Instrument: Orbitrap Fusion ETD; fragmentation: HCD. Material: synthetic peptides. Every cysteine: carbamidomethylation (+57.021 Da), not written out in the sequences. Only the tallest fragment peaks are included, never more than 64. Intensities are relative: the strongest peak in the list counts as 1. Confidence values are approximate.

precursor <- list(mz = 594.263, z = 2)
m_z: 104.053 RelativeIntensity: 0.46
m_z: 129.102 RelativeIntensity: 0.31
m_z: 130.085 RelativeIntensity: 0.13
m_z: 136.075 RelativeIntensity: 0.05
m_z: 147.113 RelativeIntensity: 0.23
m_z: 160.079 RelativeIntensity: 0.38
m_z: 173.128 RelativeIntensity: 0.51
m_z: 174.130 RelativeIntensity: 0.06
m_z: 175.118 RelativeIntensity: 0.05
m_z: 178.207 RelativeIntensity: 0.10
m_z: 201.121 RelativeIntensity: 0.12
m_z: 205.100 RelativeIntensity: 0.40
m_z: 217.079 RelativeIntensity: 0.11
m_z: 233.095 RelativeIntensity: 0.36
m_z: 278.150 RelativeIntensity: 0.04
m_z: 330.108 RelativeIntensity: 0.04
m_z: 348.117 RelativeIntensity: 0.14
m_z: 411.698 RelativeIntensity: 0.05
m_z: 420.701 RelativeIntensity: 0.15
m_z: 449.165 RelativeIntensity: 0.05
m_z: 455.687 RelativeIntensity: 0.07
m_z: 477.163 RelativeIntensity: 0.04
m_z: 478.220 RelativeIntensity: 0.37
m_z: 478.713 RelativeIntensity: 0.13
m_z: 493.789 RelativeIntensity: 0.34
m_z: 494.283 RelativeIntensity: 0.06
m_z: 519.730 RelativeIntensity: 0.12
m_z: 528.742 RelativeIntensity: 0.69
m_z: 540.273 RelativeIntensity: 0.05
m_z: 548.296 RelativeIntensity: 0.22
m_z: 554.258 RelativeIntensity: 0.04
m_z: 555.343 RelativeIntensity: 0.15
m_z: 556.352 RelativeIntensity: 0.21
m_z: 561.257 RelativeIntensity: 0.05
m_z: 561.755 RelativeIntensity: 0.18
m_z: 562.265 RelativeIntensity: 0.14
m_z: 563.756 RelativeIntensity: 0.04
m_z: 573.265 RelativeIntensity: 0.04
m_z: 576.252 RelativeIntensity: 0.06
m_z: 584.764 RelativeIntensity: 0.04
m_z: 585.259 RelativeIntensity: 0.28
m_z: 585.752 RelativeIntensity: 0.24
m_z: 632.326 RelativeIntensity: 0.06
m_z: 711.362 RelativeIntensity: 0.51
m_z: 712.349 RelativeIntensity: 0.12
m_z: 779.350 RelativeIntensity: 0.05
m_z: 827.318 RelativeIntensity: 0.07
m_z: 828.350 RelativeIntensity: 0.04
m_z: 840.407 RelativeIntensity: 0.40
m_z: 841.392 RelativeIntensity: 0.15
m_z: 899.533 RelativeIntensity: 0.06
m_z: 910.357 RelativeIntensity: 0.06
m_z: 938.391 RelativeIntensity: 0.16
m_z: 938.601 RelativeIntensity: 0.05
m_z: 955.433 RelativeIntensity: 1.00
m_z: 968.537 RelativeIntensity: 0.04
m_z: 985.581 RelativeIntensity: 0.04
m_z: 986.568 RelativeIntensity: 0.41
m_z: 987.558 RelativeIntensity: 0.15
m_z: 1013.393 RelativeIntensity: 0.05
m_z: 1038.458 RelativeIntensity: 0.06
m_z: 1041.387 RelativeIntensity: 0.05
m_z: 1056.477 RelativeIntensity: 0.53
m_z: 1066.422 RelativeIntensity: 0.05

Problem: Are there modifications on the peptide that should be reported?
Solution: No, there is none to report.

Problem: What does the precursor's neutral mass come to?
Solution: 1186.511 Da, found by subtracting 1.00728 from the m/z and multiplying the difference by 2.

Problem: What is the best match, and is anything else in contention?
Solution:
#1 MTDEYNRMK - confident, 99%

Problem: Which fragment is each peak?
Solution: 104.053 immonium M, 129.102 y1-18, 130.085 y1-17, 136.075 immonium Y, 147.113 y1, 205.100 a2, 217.079 int. TD, 233.095 b2, 278.150 y2, 330.108 b3-18, 348.117 b3, 411.698 y6-18(2+), 420.701 y6(2+), 449.165 a4, 455.687 b7(2+), 477.163 b4, 478.220 y7(2+), 478.713 y7(2+) iso1, 519.730 y8-18(2+), 528.742 y8(2+), 548.296 y4, 585.259 prec-18(2+), 585.752 prec-17(2+), 711.362 y5, 840.407 y6, 910.357 b7, 938.391 y7-17, 955.433 y7, 1038.458 y8-18, 1041.387 b8, 1056.477 y8

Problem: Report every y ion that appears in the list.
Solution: y1, y2, y4, y5, y6, y7 and y8.

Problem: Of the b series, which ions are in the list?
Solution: b2, b3, b4, b7 and b8.